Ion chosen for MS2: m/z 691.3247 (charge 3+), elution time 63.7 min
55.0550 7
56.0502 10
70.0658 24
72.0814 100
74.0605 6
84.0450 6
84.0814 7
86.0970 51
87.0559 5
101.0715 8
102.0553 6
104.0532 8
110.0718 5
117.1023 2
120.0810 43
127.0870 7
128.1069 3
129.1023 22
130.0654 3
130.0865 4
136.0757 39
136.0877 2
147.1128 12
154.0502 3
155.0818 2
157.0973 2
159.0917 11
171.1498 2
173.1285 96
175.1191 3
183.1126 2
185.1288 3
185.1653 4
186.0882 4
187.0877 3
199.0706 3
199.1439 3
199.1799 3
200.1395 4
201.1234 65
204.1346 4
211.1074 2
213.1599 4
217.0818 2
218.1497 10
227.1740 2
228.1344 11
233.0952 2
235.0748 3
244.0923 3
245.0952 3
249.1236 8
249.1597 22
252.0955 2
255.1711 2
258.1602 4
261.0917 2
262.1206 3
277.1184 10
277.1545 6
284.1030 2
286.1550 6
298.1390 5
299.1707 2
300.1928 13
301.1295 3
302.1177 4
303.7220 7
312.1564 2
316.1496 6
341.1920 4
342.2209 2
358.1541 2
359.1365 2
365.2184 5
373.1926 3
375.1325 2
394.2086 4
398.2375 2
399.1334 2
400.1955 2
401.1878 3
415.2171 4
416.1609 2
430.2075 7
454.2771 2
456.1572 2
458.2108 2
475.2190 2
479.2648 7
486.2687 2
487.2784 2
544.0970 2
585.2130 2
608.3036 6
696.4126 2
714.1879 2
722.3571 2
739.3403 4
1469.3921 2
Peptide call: TVVWNGPM[+15.9949]GVFEMENFAK
Chance of being right: 95%
Close rivals: TVVWNGPMGVFEM[+15.9949]ENFAK - 5%
Too few site-determining ions to place the modification firmly.
Chemical formula: C94H138N22O27S2; Theoretical neutral mass: 2070.9543 Da; Error: -1.0 ppm; Explained intensity: 66%; Bonds covered: 9 of 17; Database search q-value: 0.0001; Protein match: Phosphoglycerate kinase (pgk, A0A3F3H4C0); Location: 321-338; Taxon: Fructobacillus tropaeoli
Fragment ions (best match): [(147.1128, "y1"), (74.0605, "y1++"), (218.1497, "y2"), (365.2184, "y3"), (183.1126, "y3++"), (479.2648, "y4"), (608.3036, "y5"), (739.3403, "y6"), (201.1234, "b2"), (300.1928, "b3"), (486.2687, "b4"), (129.1023, "y1-H2O"), (130.0865, "y1-NH3"), (200.1395, "y2-H2O"), (173.1285, "a2"), (127.0870, "GP-CO internal"), (155.0818, "GP internal"), (157.0973, "GV internal"), (171.1498, "VV-CO internal"), (199.1439, "VV internal"), (233.0952, "EM-CO internal"), (244.0923, "EN internal"), (245.0952, "PM[+15.9949] internal"), (249.1236, "FE-CO internal"), (258.1602, "VW-CO internal"), (261.0917, "EM internal"), (262.1206, "NF internal"), (277.1184, "FE internal"), (286.1550, "VW internal"), (301.1295, "WN internal"), (302.1177, "GPM[+15.9949] internal"), (358.1541, "WNG internal"), (359.1365, "GPM[+15.9949]G internal"), (375.1325, "MEN internal"), (400.1955, "VWN internal"), (401.1878, "PM[+15.9949]GV internal"), (416.1609, "NGPM[+15.9949] internal"), (70.0658, "P immonium"), (72.0814, "V immonium"), (84.0450, "E-H2O immonium"), (84.0814, "K-NH3 immonium"), (87.0559, "N immonium"), (102.0553, "E immonium"), (104.0532, "M immonium"), (120.0810, "F immonium"), (159.0917, "W immonium")]

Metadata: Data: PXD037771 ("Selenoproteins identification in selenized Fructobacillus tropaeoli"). Sample species: Fructobacillus tropaeoli. Experimental condition: strain: CRL 2034; material: cell-free extract; medium: MRSf; time: 24 h growth; extract: size-exclusion chromatography selenium peak fraction, trypsin digest. The proteins were cleaved with trypsin. Fragmentation by HCD; spectra measured on Q Exactive HF.